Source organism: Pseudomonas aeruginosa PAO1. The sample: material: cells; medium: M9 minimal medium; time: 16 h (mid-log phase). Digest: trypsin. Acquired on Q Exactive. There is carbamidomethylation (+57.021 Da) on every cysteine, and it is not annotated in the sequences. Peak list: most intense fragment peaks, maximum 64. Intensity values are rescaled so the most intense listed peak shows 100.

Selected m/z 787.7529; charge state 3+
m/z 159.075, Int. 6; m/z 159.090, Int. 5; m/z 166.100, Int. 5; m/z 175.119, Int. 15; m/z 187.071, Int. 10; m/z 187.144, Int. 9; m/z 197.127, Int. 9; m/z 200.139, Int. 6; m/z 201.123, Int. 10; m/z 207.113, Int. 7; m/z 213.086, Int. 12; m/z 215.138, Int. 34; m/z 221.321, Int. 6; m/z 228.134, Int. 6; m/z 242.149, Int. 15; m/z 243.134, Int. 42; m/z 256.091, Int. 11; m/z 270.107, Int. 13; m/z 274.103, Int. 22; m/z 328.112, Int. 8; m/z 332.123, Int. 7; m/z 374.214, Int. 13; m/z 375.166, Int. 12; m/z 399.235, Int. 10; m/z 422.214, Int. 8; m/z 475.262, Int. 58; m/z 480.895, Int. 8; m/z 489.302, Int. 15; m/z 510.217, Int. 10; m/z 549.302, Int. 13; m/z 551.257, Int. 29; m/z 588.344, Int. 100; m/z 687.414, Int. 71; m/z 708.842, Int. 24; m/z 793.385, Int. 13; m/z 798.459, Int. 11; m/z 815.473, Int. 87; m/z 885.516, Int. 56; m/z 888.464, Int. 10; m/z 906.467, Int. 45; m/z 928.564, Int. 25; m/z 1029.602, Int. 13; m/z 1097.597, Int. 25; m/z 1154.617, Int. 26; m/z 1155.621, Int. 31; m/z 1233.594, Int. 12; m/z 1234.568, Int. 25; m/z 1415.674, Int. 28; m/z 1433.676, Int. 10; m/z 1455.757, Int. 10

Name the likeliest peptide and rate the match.
ELIEGNHIPDDVTIQVLTQAR
Match probability: 99%

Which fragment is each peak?
159.075 EG-CO internal; 175.119 y1; 187.071 EG internal; 200.139 QV-CO internal; 201.123 VT internal; 213.086 PD internal; 215.138 a2; 228.134 QV internal; 242.149 IQ internal; 243.134 b2; 328.112 PDD internal; 374.214 y3; 399.235 y7-H2O^2; 422.214 GNHI internal; 475.262 y4; 588.344 y5; 687.414 y6; 793.385 b7; 815.473 y7; 888.464 b8-H2O; 906.467 b8; 928.564 y8; 1029.602 y9; 1415.674 b13-H2O; 1433.676 b13

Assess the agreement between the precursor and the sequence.
The expected m/z is 787.7518, making the error +1.4 ppm.

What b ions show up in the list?
b2, b7, b8 and b13.

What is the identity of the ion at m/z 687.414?
You are looking at y6 at m/z 687.414, which corresponds to the last 6 residues (VLTQAR), charge 1+.

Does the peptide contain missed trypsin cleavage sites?
None present.